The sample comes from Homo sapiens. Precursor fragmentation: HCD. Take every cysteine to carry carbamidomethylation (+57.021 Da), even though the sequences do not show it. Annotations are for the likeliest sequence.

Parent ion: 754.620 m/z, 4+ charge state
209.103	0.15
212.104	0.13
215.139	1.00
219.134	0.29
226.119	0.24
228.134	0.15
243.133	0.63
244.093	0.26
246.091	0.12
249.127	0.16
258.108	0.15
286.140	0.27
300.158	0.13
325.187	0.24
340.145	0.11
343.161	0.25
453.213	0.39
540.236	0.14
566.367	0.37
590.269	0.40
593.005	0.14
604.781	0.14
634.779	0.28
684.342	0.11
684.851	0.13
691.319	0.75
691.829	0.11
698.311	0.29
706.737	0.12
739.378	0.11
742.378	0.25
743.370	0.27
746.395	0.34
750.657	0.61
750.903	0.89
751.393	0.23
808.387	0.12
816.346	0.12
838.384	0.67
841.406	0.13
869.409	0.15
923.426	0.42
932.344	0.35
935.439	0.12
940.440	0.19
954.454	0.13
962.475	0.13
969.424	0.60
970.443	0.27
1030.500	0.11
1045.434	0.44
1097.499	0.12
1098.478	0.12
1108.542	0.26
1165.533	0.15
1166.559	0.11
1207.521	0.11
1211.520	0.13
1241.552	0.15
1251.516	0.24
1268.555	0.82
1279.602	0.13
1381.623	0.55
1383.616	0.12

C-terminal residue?
R, that is, arginine.

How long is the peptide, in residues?
Residue count: 26.

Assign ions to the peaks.
215.139,a2+
1268.555,y10+
691.319,y5+
838.384,y6+
243.133,b2+
969.424,y7+
1381.623,y11+
923.426,b8-NH3+
590.269,y4+
453.213,y3+
634.779,y10++
286.140,int(VAD)
226.119,int(PQ)
325.187,int(PQV)
1251.516,y10-NH3+
940.440,b8+
209.103,int(HA)
258.108,int(ADA)
869.409,b7+
1165.533,b10+
228.134,int(NL)
540.236,y8-H2O++
841.406,a7+
1211.520,y9+
300.158,int(DAI)
1097.499,y8+
246.091,int(MN)
340.145,int(MHA)

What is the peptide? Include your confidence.
LEMNLMHAPQVADAILGNQMFTHYDR
How sure: fairly high

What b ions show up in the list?
b2, b7, b8 and b10.